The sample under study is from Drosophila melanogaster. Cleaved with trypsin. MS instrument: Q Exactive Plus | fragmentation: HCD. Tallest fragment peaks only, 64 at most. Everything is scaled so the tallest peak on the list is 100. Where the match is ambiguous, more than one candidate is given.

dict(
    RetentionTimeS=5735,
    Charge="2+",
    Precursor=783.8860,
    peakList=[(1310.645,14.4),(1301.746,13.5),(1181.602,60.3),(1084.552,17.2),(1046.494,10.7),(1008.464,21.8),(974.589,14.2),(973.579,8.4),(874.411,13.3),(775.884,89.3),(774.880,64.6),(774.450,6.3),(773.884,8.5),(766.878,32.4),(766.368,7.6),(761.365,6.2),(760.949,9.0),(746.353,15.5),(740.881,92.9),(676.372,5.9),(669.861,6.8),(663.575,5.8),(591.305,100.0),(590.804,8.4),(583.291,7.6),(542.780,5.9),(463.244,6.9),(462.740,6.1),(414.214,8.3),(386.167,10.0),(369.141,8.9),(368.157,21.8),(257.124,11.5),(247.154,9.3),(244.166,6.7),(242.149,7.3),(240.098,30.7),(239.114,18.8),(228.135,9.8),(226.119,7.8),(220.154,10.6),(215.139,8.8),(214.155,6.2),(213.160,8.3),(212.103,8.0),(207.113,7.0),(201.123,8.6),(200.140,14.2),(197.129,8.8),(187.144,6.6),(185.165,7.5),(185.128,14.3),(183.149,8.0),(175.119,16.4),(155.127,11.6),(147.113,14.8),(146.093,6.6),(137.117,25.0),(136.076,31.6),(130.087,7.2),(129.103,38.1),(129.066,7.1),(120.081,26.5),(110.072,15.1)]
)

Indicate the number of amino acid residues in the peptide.
Residue count: 12.

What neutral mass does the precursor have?
1565.757 Da = 2 × (m/z − 1.00728).

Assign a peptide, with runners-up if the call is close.
1. QQEPPLQYC[+125.0477]GLR[+10.0083] - very high

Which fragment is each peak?
136.076 is imm(Y), 185.128 is y1, 239.114 is b2-H2O, 240.098 is b2-NH3, 257.124 is b2, 368.157 is b3-H2O, 369.141 is b3-NH3, 386.167 is b3, 542.780 is y8++, 583.291 is y4, 591.305 is y9++, 746.353 is y5, 774.880 is parent-H2O++, 874.411 is y6, 1084.552 is y8, 1181.602 is y9, 1310.645 is y10

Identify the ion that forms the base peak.
The signal at m/z 591.305 is annotated y9++: the last 9 residues (PPLQYCGLR), charge 2+.

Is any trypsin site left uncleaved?
Zero.

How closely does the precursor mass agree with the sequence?
Error +2.5 ppm vs. calculated m/z 783.8841.

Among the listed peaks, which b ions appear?
b2 and b3.